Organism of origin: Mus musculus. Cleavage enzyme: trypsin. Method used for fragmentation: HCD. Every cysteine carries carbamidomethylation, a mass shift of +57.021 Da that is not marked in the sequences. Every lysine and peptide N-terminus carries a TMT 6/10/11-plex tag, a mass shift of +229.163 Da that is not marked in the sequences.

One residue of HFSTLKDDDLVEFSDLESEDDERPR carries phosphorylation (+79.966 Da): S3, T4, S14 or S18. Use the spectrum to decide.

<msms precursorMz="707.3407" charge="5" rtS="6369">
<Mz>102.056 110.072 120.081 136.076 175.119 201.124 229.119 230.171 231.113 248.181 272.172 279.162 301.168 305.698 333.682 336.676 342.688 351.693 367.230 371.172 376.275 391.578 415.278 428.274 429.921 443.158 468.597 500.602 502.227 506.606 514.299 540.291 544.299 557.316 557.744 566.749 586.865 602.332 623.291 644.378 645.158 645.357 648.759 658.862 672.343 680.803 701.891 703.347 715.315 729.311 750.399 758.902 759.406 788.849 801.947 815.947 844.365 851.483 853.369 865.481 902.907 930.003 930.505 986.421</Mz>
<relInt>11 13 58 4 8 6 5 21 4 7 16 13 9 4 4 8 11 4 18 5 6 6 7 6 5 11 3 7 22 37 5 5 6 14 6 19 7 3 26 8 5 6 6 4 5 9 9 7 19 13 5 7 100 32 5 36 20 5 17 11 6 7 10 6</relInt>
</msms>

Placement on S14 fits y8++ at 502.227, y9++ at 566.749 and y10++ at 623.291; placement on S18 does not. It is S14, and not T4, that fits b9+++ at 506.606, b9++ at 759.406 and b10++ at 815.947. Modification at S14 explains b9+++ at 506.606, b9++ at 759.406 and b10++ at 815.947; modification at S3 does not. It sits on S14: HFSTLKDDDLVEFS(ph)DLESEDDERPR.

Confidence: 99%
What each peak is: 759.406 [b9++], 120.081 [Imm-F], 506.606 [b9+++], 815.947 [b10++], 788.849 [y13-H3PO4++], 623.291 [y10++], 502.227 [y8++], 230.171 [whole tag], 715.315 [y12-H3PO4++], 566.749 [y9++], 367.230 [b1], 853.369 [y14-H3PO4++], 272.172 [y2], 557.316 [y4], 110.072 [Imm-H], 279.162 [y4++], 102.056 [Imm-E], 865.481 [b11++], 342.688 [b4-H2O++], 930.505 [b12++ isotope], 680.803 [y11++], 301.168 [b3++], 701.891 [b8++], 336.676 [y5++], 644.378 [b7++], 175.119 [y1], 930.003 [b12++], 586.865 [b6++], 703.347 [internal KDDD], 986.421 [y8-NH3], 557.744 [y9-H2O++], 544.299 [b10+++], 428.274 [y3], 902.907 [y15-H3PO4++], 391.578 [b6+++], 201.124 [internal DL-CO], 229.119 [internal DL], 429.921 [b7+++], 672.343 [y5], 540.291 [y4-NH3], 750.399 [b9-H2O++], 514.299 [b2], 351.693 [b4++]